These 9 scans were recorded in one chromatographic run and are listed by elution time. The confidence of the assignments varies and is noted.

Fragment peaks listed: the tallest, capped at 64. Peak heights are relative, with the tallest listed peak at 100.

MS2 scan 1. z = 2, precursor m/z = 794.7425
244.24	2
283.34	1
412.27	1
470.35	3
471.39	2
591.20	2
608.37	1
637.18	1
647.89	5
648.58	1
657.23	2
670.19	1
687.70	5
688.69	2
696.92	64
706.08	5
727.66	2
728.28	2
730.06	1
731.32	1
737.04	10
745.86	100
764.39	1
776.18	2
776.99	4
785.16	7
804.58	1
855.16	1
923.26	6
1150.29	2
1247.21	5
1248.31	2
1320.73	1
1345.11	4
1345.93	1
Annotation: none made
Peptide: not identified

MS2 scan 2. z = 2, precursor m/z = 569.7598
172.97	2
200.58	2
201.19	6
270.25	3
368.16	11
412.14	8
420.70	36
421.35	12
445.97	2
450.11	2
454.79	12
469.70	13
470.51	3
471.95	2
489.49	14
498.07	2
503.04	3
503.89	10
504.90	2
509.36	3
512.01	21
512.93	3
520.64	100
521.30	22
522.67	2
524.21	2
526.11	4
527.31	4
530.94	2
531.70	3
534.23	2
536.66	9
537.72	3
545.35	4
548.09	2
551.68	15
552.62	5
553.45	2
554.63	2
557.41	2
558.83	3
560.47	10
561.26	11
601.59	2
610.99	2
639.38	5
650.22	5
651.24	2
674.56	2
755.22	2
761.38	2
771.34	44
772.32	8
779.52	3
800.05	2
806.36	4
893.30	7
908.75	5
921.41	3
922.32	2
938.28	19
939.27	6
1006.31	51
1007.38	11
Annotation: none made
Peptide: unknown

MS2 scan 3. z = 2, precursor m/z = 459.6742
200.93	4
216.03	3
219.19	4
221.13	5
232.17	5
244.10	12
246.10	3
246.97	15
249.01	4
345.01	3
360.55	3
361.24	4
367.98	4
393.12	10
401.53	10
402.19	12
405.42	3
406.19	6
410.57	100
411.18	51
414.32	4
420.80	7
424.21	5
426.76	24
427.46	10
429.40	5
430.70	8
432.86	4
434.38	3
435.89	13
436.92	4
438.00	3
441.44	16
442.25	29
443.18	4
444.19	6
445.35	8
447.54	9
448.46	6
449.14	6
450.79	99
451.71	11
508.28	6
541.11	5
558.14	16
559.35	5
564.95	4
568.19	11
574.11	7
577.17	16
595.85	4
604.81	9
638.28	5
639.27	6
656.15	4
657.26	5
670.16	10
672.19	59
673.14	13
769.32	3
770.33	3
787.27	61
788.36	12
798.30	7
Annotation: y2 +PK (244.10) | y4 +FS[Phospho] (558.14) | y5 +N (672.19) | y6 +D (787.27) | b2 +MD (246.97) | y3-H2O (393.12) | y4-NH3 (541.11) | y6-H2O (769.32) | b5-H3PO4 (577.17) | prec-H3PO4^2 (410.57) | prec-H2O^2 (450.79) | y5 13C (673.14) | y6 13C (788.36)
Peptide: MDNFS[Phospho]PK (80%)

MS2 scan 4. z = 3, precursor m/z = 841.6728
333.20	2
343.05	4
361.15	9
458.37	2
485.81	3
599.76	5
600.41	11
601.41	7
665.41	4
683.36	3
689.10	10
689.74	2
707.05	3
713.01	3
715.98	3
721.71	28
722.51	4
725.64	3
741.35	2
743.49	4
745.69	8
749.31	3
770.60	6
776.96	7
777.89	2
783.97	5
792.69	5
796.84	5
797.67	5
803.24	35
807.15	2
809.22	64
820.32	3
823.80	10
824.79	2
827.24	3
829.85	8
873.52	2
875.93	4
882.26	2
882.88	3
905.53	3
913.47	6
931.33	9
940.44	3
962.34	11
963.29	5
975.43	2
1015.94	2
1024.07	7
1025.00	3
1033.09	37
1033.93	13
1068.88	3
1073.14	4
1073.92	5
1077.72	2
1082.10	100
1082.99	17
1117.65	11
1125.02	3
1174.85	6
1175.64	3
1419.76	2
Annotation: none made
Peptide: no confident match

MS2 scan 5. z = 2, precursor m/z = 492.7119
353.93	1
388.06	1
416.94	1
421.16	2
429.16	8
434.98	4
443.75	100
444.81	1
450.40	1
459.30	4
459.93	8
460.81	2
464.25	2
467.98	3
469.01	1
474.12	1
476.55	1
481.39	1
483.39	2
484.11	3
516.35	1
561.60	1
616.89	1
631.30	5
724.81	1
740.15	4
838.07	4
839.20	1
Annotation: y5 (631.30) | b6 (838.07) | b6-H3PO4 (740.15) | prec-H3PO4^2 (443.75) | b6 13C (839.20)
Peptide: S[Phospho]WDQQIK (65%)

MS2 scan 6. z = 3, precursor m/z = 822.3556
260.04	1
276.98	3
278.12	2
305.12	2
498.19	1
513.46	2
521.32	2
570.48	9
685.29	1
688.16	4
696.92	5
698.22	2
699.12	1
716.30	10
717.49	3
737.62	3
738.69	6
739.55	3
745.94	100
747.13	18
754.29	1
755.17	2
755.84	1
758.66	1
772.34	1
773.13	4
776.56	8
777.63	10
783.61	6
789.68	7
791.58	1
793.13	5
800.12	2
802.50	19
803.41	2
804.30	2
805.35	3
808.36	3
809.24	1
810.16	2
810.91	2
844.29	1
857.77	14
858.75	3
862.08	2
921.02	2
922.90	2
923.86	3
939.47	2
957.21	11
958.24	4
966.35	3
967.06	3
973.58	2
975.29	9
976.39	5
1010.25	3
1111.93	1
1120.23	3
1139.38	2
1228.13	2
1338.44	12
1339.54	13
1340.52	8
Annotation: y10 (1139.38) | y10^2 (570.48) | y13^2 +PSS[Phospho] (745.94) | y14^2 +I (802.50) | y17^2 +SIQ (966.35) | y18^2 +S (1010.25) | b9 (975.29) | y7-H3PO4 (776.56) | y13-H3PO4^2 (696.92) | b7-H2O (716.30) | y15-H2O^2 or y15-NH3^2 (857.77) | b7-H2O 13C (717.49)
Peptide: EADMSSIQIPSS[Phospho]PPAHGS[Phospho]PQLR (70%) / EADMSSIQIPS[Phospho]SPPAHGS[Phospho]PQLR (25%)

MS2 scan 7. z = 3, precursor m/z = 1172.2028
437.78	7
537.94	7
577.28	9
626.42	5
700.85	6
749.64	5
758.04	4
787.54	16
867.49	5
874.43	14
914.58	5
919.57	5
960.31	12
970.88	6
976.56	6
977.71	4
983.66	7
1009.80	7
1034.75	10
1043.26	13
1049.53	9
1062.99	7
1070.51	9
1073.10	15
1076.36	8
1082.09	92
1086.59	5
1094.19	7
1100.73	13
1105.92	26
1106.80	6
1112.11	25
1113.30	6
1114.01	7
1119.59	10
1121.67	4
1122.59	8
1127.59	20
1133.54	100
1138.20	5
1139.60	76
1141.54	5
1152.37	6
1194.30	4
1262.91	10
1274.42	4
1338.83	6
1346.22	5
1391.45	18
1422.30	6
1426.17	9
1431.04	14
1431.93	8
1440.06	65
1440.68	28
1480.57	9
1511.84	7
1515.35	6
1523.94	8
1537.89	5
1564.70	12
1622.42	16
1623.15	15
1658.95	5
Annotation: y5 (577.28) | y7 +PL (787.54) | y8 +S (874.43) | y8^2 (437.78) | y10^2 +SL (537.94) | y12 +S[Phospho]P (1338.83) | y17^2 (976.56) | y20^2 +PSS (1112.11) | y23^2 +NST (1262.91) | y26^2 +PPC[Carbamidomethyl] (1440.06) | y27^2 +S[Phospho] (1523.94) | y29^2 +PT (1623.15) | y30^3 +A (1105.92) | b30^2 (1622.42) | y13-H2O (1480.57) | y13-H3PO4^2 (700.85) | y14-H3PO4^2 (758.04) | y20-H3PO4^2 (1062.99) | b12-H2O (1274.42) | b19-H3PO4^2 (960.31) | b29-H3PO4^2 (1537.89) | a10 or y29-H2O^3 (1076.36) | y29^3 or b30^3 (1082.09) | y26-H3PO4^2 or y25^2 (1391.45) | prec-H3PO4^3 (1139.60)
Peptide: AQAPTS[Phospho]PPC[Carbamidomethyl]NSTPSSLLLNC[Carbamidomethyl]S[Phospho]PSLSPLHPAPR (60%) / AQAPTS[Phospho]PPC[Carbamidomethyl]NSTPSSLLLNC[Carbamidomethyl]SPS[Phospho]LSPLHPAPR (20%) / AQAPTS[Phospho]PPC[Carbamidomethyl]NSTPSSLLLNC[Carbamidomethyl]SPSLS[Phospho]PLHPAPR (5%) / AQAPT[Phospho]SPPC[Carbamidomethyl]NSTPSSLLLNC[Carbamidomethyl]S[Phospho]PSLSPLHPAPR (5%)

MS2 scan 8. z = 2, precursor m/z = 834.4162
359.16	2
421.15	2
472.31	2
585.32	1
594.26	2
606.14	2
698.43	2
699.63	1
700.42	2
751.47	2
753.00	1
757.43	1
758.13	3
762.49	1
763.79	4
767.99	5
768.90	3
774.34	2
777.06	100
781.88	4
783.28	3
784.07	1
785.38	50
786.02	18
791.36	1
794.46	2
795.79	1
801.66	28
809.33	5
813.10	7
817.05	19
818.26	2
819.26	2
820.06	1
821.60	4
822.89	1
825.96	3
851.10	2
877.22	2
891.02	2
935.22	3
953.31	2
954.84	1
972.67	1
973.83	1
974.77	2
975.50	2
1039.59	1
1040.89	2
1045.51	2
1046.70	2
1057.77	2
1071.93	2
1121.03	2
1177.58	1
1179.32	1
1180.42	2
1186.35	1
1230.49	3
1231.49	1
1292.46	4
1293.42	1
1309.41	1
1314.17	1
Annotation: none made
Peptide: unidentified

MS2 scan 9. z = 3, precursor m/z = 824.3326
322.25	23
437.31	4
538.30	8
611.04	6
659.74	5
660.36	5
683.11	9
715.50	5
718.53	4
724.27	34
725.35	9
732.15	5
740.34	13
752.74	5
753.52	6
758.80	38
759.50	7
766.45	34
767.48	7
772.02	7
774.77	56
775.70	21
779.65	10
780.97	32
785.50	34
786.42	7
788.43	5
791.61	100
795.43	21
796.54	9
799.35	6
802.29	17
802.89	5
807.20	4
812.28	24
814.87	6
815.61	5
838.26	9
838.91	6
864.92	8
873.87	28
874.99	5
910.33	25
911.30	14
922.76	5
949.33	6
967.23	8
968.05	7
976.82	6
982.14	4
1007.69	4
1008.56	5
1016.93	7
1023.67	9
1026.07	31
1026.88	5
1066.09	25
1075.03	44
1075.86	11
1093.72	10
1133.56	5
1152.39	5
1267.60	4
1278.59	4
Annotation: none made
Peptide: none found

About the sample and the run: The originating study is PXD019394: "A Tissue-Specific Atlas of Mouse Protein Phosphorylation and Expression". The sample analysed here came from Mus musculus. The digestion used trypsin. Acquired on LTQ Orbitrap with CID. Fragment masses are of low resolution, good to about 0.5 m/z.